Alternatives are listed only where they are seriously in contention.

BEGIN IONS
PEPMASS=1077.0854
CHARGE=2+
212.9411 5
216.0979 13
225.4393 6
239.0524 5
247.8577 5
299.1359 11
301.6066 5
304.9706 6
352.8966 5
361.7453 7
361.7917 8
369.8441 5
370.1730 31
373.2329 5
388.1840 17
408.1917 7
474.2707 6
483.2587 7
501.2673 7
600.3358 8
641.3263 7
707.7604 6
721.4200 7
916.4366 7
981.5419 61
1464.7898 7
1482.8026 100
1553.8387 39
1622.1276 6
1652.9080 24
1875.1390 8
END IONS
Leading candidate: NTTAIVAPGFSLPYFINSLK
Probability correct: 0.90
Modifications: none; Precursor mass error: -0.3 ppm; Explained intensity: 77%; Bond coverage: 7 of 19; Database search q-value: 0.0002; Species: Saccharomyces cerevisiae
Assigned peaks:
216.0979	b2
299.1359	b3-18
370.1730	b4-18
388.1840	b4
408.1917	internal PYF
483.2587	b5-18
501.2673	b5
600.3358	b6
721.4200	y6
981.5419	y8
1464.7898	y13-18
1482.8026	y13
1553.8387	y14
1652.9080	y15

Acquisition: Taxon: Saccharomyces cerevisiae. Sample conditions: material: affinity pull-down eluate. The enzyme used for digestion was trypsin. The peptides were measured on Orbitrap Fusion Lumos. Where isotope peaks gave a fragment's charge, it was converted to its singly charged m/z.